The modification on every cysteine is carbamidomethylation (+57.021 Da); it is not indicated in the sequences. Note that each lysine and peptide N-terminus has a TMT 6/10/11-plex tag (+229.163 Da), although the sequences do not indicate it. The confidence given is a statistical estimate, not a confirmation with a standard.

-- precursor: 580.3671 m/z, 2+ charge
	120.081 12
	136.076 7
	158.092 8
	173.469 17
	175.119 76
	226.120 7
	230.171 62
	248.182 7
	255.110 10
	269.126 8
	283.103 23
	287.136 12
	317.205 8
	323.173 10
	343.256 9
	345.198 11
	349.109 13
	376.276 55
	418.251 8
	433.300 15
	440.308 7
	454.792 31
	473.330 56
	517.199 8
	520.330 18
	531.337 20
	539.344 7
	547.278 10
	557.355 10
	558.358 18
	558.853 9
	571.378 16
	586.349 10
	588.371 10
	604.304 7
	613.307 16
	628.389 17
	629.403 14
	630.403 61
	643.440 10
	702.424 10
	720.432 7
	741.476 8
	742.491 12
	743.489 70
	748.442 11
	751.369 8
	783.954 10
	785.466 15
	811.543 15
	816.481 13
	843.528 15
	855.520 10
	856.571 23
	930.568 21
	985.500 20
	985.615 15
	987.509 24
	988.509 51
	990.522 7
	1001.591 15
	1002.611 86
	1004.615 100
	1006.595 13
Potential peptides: {"STLVLIER": "99%"}
Mods: only the fixed ones; Intensity explained: 31%; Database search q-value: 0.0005; Species: Chlamydomonas reinhardtii; Neutral mass: 1158.720 Da; Stretches of unproven order: none
Identified fragments:
158.09 → y1-NH3
175.12 → y1
230.17 → cleaved tag
287.14 → y2-NH3
317.21 → b1
418.25 → b2
531.34 → b3
629.40 → y5
630.40 → b4
742.49 → y6
743.49 → b5
843.53 → y7
856.57 → b6
985.62 → b7

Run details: Sample from Chlamydomonas reinhardtii. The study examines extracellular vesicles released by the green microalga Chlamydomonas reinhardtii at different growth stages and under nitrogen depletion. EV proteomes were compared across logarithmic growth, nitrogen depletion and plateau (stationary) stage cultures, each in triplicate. Recorded for this sample: material: extracellular vesicles from culture medium. Proteins were cut into peptides with trypsin. For these measurements the instrument was Orbitrap Fusion and fragmentation was done by HCD.